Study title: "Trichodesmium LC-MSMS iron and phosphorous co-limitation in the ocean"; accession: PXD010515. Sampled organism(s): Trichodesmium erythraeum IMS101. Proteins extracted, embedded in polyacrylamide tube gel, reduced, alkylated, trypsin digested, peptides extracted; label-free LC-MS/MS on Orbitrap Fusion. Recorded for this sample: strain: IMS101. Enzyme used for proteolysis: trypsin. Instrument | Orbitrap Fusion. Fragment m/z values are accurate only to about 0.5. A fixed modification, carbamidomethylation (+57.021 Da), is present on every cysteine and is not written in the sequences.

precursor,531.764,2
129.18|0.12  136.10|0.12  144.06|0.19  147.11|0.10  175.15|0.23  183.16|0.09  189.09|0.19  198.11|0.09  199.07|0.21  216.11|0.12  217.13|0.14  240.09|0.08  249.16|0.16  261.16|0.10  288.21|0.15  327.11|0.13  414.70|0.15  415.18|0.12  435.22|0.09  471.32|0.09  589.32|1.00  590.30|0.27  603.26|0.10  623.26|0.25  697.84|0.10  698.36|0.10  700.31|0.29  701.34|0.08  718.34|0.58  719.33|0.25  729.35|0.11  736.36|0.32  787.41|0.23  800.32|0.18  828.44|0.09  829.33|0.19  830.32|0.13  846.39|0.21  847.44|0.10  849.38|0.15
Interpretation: DTQEGPFLR
Reliability: 99%
Elemental formula: C46H71N13O16
Backbone bonds with an ion: 6 of 8
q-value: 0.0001
Protein: AMP-dependent synthetase and ligase (Tery_2109, Q113H9)
Taxon: Trichodesmium erythraeum
Ions assigned: 175.15 = y1, 189.09 = a2, 199.07 = b2-H2O, 217.13 = b2, 288.21 = y2, 327.11 = b3-H2O, 435.22 = y3, 589.32 = y5, 590.30 = y5+i, 718.34 = y6, 719.33 = y6+i, 828.44 = y7-H2O, 846.39 = y7, 847.44 = y7+i